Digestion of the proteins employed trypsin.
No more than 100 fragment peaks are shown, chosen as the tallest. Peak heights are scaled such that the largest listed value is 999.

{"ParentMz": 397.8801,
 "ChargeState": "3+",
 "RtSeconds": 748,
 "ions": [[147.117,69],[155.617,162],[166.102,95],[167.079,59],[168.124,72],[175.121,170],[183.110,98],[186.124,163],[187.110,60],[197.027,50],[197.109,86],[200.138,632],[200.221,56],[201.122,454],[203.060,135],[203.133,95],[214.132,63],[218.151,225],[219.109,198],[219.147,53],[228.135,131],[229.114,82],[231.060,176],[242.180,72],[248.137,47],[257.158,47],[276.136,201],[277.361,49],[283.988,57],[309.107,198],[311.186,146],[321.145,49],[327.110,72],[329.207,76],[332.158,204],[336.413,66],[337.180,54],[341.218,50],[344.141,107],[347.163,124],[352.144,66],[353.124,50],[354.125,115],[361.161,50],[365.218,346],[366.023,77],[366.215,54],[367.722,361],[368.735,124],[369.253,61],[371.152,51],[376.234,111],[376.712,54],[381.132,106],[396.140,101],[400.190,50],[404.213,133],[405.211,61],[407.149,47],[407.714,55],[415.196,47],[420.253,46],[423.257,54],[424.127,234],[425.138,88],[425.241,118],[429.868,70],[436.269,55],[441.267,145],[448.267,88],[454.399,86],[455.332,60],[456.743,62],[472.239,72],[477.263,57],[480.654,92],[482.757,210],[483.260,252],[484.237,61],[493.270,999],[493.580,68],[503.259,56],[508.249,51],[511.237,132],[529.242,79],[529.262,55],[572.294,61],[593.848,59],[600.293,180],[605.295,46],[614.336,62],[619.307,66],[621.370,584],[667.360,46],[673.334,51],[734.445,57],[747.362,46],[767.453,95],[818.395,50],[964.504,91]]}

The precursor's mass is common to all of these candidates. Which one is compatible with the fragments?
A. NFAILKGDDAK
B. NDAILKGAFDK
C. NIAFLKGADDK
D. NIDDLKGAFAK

Answer D: NIDDLKGAFAK.

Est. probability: 99%
Fragment assignments: {"y3++": 183.110, "a2": 200.138, "y2-NH3": 201.122, "y2": 218.151, "b2": 228.135, "int(KGA)": 257.158, "y6++": 311.186, "int(IDD)": 344.141, "y3": 365.218, "y7++": 367.722, "b8-H2O++": 405.211, "y8++": 425.241, "int(DDLK)": 472.239, "y9++": 482.757, "y9++ 13C": 483.260, "y5": 493.270, "y6": 621.370, "y7": 734.445, "y9": 964.504}